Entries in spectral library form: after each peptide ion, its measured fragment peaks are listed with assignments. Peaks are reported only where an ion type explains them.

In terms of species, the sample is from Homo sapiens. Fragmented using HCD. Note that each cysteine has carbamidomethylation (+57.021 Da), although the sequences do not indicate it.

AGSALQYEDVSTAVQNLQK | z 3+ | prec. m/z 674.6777
129.066 5 b2
129.103 21 y1-H2O
130.086 17 y1-NH3
136.076 14 imm Y
147.113 30 y1
159.079 5 int(SA)
169.097 5 int(VS-H2O)
173.093 7 int(TA)
187.108 7 int(VS)
198.088 25 b3-H2O
216.099 15 b3
228.136 13 int(VQ)
242.150 17 int(LQ)
245.077 11 int(ED)
258.146 17 y2-NH3
269.125 26 b4-H2O
275.172 13 y2
287.137 17 b4
293.114 5 int(YE)
329.183 5 int(GSAL)
342.178 5 int(VQN)
356.194 14 int(QNL)
382.208 12 b5-H2O
388.256 17 y3
400.220 26 b5
408.142 26 int(YED)
484.251 6 int(QNLQ)
502.298 48 y4
510.270 12 b6-H2O
528.275 30 b6
536.201 14 int(QYED)
613.334 28 y5-NH3
630.359 64 y5
691.345 18 b7
729.425 100 y6
783.434 6 y7-NH3
800.465 73 y7
820.387 6 b8
901.517 32 y8
917.411 14 b9-H2O
988.550 38 y9
1034.496 15 b10
1103.497 15 b11-H2O
Reliability: 99%